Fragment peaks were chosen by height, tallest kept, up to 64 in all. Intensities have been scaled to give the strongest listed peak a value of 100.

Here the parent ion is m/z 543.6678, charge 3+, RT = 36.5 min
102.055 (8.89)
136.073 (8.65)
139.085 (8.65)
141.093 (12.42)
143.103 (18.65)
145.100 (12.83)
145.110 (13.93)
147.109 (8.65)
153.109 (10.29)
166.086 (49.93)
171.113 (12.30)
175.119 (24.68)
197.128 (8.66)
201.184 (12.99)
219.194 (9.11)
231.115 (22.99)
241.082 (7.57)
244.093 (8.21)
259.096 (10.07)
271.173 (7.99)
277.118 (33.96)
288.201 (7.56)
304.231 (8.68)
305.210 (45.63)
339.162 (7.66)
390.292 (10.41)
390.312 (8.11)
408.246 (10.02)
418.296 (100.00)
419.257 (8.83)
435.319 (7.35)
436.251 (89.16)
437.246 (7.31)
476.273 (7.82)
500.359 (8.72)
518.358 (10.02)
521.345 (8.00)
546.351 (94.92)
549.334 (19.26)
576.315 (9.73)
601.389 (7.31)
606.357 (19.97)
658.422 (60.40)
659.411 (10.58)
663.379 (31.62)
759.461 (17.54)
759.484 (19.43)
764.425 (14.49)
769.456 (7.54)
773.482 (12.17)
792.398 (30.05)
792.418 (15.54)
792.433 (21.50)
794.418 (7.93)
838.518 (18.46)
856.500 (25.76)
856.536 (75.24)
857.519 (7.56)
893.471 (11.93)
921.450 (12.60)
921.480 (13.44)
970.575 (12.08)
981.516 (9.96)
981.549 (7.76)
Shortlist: {"[iTRAQ8plex]-IQINPTGTVLLR": "99%"}
Mods: an iTRAQ 8-plex tag on the N-terminus; Molecular formula: C66[13C]7H129N20[15N]O20; Mass error: -6.9 ppm; Intensity explained: 41%; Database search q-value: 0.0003; Species: Felis catus
Interpreted peaks:
y1: 175.119
y2-NH3: 271.173
y2: 288.201
intact tag: 305.210
b1: 418.296
y4: 500.359
a2: 518.358
b2: 546.351
y11++: 606.357
y6: 658.422
y7: 759.461
b4: 773.482
y8-H2O: 838.518
y8: 856.536
y9: 970.575

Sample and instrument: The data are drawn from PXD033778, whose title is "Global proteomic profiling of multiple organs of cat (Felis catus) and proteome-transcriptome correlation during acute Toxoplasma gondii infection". Source species: Felis catus. Protein cleavage by trypsin. Recorded on TripleTOF 5600.